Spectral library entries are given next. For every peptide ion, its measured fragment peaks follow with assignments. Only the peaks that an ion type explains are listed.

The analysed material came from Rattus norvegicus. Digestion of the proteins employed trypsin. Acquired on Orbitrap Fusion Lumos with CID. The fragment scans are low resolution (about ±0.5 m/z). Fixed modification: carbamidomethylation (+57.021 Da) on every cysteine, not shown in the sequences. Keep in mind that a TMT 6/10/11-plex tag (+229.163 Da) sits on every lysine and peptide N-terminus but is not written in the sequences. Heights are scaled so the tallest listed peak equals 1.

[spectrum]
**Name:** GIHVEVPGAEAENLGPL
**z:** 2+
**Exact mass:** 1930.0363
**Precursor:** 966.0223
     Ion m/z       Height   annotation
======================================
      513.20         0.03           y5
      537.36         0.05           b3
      636.38         0.07           b4
      709.96         0.13        b12++
      713.38         0.04           y7
      765.43         0.25           b5
      851.96         0.82        b15++
      864.51         1.00           b6
      865.44         0.08   b6 isotope
      895.58         0.05       y9-H2O
      900.73         0.10        b16++
      957.18         0.21 precursor-H2O++
     1050.43         0.06      y11-NH3
     1067.55         0.56          y11
     1068.51         0.04  y11 isotope
     1089.64         0.11           b9
     1166.62         0.09          y12
     1218.71         0.14          b10
     1289.71         0.10          b11
     1418.80         0.12          b12
     1532.79         0.07          b13
     1645.84         0.03          b14
     1703.02         0.07          b15
Certainty: 99%

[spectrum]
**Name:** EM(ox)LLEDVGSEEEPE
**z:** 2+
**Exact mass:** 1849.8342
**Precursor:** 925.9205
     Ion m/z       Height   annotation
======================================
      719.37         0.03           y6
      732.48         0.04           b4
      776.22         0.13           y7
      861.42         0.11           b5
      875.39         0.09           y8
      916.67         0.11 precursor-H2O++
      976.54         0.08           b6
      990.38         0.05           y9
     1075.52         0.27           b7
     1076.47         0.04   b7 isotope
     1132.57         0.04           b8
     1219.67         0.05           b9
     1348.58         0.07          b10
     1477.79         0.21          b11
     1606.74         1.00          b12
Certainty: 99%

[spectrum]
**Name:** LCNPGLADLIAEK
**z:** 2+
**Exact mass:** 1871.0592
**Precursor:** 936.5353
     Ion m/z       Height   annotation
======================================
      376.30         0.43           y1
      475.30         0.23           a2
      576.38         0.34           y3
      589.35         0.30           a3
      617.39         0.61           b3
      771.47         0.47           b5
      802.52         1.00           y5
      884.60         0.39           b6
      917.64         0.53           y6
      927.73         0.75 precursor-H2O++
      988.71         0.32           y7
     1070.60         1.00           b8
     1071.64         0.32   b8 isotope
     1183.75         0.27           b9
     1255.75         0.88          y10
     1296.79         0.37          b10
     1367.91         0.28          b11
     1496.80         0.25          b12
     1529.82         0.29          y12
Certainty: 99%

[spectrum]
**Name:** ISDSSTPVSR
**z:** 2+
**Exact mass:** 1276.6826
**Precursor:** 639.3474
     Ion m/z       Height   annotation
======================================
      315.21         0.06           a1
      343.28         0.09           b1
      430.32         0.03           b2
      458.22         0.06           y4
      545.31         0.69           b3
      546.24         0.03   b3 isotope
      559.31         0.03           y5
      629.30         0.04       y6-NH3
      630.36         1.00 precursor-H2O++
      632.28         0.03           b4
      719.32         0.05           b5
      733.37         0.80           y7
      734.19         0.06   y7 isotope
      792.40         0.03           a6
      802.42         0.06       b6-H2O
      820.46         0.22           b6
      848.33         0.05           y8
      935.42         0.33           y9
      936.30         0.03   y9 isotope
     1016.53         0.10           b8
     1085.50         0.05       b9-H2O
     1103.59         0.12           b9
Certainty: 99%